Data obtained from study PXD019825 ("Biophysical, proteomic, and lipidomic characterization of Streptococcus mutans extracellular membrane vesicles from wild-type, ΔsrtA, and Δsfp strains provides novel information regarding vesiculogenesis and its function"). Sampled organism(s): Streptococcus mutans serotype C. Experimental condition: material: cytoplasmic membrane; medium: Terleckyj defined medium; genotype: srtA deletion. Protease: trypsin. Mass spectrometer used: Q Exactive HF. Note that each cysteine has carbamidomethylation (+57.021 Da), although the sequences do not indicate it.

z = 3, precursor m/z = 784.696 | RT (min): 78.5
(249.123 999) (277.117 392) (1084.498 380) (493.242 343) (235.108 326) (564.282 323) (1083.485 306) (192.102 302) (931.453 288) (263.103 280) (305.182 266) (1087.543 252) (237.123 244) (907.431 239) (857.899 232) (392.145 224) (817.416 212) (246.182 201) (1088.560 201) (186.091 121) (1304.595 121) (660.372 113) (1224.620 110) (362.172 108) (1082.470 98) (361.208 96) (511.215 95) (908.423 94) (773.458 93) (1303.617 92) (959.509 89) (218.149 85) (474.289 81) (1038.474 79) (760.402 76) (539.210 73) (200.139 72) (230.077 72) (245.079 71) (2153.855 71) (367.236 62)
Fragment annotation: 249.123 [a2], 277.117 [b2], 493.242 [y5], 235.108 [internal-DF-28], 564.282 [y6], 931.453 [y10], 263.103 [internal-DF], 305.182 [y3], 1087.543 [y12], 907.431 [y18^2+], 857.899 [y17^2+], 392.145 [b3], 817.416 [y9], 1224.620 [y13], 362.172 [internal-DFV], 511.215 [a4], 218.149 [y2], 1038.474 [y20^2+], 760.402 [y8], 539.210 [b4], 200.139 [y2-18], 230.077 [internal-ND]
Ranked matches:
  FEDFVFNDNHGVNGPVAGMSAK - 99%
PTMs: none
Molecular formula: C104H150N28O33S
Matched intensity: 64%
Bonds covered: 13 of 21
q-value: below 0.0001
Residues the ladder does not order: F1-E2, F6-N9, G11-V12, P15-V16, G18-M19, A21-K22